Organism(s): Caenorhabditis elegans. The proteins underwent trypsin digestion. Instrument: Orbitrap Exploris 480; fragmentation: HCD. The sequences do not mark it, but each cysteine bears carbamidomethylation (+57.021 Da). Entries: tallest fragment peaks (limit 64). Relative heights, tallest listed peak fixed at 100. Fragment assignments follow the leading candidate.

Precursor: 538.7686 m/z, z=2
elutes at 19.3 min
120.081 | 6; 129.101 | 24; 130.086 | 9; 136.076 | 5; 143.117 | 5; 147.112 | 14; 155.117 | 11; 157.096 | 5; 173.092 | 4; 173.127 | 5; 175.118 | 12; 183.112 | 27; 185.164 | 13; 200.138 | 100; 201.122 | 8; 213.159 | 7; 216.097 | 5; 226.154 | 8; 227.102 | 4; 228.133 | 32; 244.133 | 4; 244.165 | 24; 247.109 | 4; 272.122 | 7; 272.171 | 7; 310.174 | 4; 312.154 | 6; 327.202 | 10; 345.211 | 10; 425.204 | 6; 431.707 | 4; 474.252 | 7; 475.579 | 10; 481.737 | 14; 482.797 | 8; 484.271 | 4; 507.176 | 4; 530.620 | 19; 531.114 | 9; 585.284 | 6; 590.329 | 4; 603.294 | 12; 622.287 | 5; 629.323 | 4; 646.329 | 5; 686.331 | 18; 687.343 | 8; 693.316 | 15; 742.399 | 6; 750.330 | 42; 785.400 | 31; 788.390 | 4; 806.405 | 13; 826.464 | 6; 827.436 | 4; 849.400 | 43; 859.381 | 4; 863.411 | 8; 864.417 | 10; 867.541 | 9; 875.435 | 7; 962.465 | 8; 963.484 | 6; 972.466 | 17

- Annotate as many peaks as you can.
  147.112: y1
244.165: y2
345.211: y3
474.252: y4
603.294: y5
750.330: y6
849.400: y7
425.204: y7++
228.133: b2
327.202: b3
129.101: y1-H2O
130.086: y1-NH3
226.154: y2-H2O
585.284: y5-H2O
686.331: y6-CH4SO
785.400: y7-CH4SO
310.174: b3-NH3
200.138: a2
185.164: internal-LV-CO
213.159: internal-LV
247.109: internal-VM(+15.99)
507.176: internal-M(+15.99)EET

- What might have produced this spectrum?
  NLVM(+15.99)EETPK
Probability: 99%
Other candidates: n/a

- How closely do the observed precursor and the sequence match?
  m/z (calc) = 538.7683; error = +0.6 ppm.

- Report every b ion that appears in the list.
  b2 and b3.